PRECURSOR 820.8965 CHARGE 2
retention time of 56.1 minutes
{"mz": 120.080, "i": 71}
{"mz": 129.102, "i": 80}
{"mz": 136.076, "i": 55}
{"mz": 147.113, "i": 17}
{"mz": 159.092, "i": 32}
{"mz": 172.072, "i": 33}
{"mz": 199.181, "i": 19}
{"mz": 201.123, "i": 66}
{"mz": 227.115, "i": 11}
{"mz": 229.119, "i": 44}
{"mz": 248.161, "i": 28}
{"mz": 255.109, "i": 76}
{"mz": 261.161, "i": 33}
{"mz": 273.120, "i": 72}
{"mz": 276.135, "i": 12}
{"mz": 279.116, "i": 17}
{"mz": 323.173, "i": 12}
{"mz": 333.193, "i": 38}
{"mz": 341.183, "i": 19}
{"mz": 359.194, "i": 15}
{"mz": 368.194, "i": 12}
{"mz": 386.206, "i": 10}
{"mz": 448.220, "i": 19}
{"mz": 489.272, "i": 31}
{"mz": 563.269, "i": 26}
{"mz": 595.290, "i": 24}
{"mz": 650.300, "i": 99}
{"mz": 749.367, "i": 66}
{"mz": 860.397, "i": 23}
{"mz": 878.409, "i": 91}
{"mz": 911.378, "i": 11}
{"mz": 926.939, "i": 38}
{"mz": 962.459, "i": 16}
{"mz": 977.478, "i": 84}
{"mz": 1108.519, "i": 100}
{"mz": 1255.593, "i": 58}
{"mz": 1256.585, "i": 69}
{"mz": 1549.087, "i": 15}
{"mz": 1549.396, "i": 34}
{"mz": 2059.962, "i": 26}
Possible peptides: {"GNTLFMVEVSGEETK": "99%"}
Theoretical neutral mass: 1639.7763 Da | Intensity explained: 74% | Bonds covered: 11 of 14 | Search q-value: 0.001 | Observed mass: 1639.778 Da | Peptide ends: one end was not made by the enzyme | Residues whose order the peaks leave open: G1-N2, G11-E13
Peak assignments: {"120.080": "Imm-F", "129.102": "y(1)-H2O", "147.113": "y(1)", "172.072": "b(2)", "201.123": "internal-VE-CO", "229.119": "internal-VE", "248.161": "y(2)", "255.109": "b(3)-H2O", "261.161": "internal-LF", "273.120": "b(3)", "279.116": "internal-FM", "359.194": "y(3)-H2O", "368.194": "b(4)-H2O", "386.206": "b(4)", "563.269": "y(5)", "650.300": "y(6)", "749.367": "y(7)", "860.397": "y(8)-H2O", "878.409": "y(8)", "977.478": "y(9)", "1108.519": "y(10)", "1255.593": "y(11)", "1256.585": "y(11) 13C"}

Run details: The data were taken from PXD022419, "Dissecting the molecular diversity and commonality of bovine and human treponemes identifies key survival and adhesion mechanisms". enzyme=trypsin. The instrument used was Q Exactive.